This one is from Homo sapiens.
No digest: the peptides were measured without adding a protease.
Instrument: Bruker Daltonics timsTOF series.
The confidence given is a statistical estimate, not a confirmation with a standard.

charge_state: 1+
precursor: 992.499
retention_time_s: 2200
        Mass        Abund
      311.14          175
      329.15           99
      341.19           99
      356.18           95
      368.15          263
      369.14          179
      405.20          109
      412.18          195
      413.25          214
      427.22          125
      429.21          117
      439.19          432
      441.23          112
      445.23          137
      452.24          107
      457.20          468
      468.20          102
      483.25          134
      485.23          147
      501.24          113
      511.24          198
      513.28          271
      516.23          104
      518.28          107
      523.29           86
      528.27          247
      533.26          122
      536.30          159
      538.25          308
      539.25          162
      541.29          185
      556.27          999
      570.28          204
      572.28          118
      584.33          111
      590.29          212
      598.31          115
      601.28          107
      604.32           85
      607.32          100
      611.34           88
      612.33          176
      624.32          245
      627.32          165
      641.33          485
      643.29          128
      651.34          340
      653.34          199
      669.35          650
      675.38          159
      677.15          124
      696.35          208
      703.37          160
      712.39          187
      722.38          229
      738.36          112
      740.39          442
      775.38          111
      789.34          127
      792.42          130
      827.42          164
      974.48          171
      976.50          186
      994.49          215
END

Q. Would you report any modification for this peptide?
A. Modifications to report: none.

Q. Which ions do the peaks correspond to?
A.
- b6, 556.27
- b7, 669.35
- b5, 457.20
- b8, 740.39
- b5-H2O, 439.19
- b7-H2O, 651.34
- b6-H2O, 538.25
- a6, 528.27
- b8-H2O, 722.38
- a8, 712.39
- parent-H2O, 974.48
- b9, 827.42
- b6-H2O M+1, 539.25
- y5, 536.30
- y8, 792.42
- a5, 429.21
- b3, 329.15
- QGAV internal, 356.18

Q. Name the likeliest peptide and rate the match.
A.
- EAQGAVLASF	0.99

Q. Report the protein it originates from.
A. Stabilin-1 (STAB1, Q9NY15), residues 2231 to 2240.

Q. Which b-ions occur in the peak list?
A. b3, b5, b6, b7, b8 and b9.

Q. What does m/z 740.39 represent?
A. Assignment for m/z 740.39: b8, i.e. the first 8 residues (EAQGAVLA), charge 1+.